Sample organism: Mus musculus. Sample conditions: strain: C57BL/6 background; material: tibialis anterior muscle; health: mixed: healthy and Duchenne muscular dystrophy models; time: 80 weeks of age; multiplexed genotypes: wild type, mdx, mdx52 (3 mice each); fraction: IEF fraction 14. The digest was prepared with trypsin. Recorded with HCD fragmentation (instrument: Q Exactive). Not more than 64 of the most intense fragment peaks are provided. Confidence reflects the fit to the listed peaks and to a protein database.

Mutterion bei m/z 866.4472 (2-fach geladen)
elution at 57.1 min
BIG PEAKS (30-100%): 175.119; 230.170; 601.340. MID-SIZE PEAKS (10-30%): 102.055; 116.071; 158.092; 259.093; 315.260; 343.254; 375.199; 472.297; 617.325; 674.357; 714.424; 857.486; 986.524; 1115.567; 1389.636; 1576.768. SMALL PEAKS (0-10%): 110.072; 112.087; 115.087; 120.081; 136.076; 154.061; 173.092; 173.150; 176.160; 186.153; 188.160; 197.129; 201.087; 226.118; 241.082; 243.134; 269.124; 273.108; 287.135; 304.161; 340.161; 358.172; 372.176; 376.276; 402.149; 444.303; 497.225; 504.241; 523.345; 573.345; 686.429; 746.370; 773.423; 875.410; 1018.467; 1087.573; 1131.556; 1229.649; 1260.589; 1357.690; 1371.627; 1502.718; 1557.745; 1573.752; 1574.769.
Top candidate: [TMT6plex]-IEELE[Methyl]EEIEAER
Est. probability: 0.45
Next best: [TMT6plex]-IEELE[Methyl]EELEAER - 0.45
Neutral mass: 1730.880 Da
Labelled peaks for the first candidate: 175.119 = y1, 304.161 = y2, 375.199 = y3, 504.241 = y4, 617.325 = y5, 746.370 = y6, 875.410 = y7, 1018.467 = y8, 1131.556 = y9, 1260.589 = y10, 1389.636 = y11, 343.254 = b1, 472.297 = b2, 601.340 = b3, 714.424 = b4, 857.486 = b5, 986.524 = b6, 1115.567 = b7, 1357.690 = b9, 158.092 = y1-NH3, 287.135 = y2-NH3, 358.172 = y3-NH3, 1371.627 = y11-H2O, 315.260 = a1, 444.303 = a2, 573.345 = a3, 686.429 = a4, 1087.573 = a7, 173.092 = int. EA-CO, 201.087 = int. EA, 241.082 = int. EE-H2O, 243.134 = int. EL, 259.093 = int. EE, 273.108 = int. E[Methyl]E, 372.176 = int. EEL, 402.149 = int. E[Methyl]EE, 102.055 = immonium E, 112.087 = immonium R-NH3, 230.170 = tag ion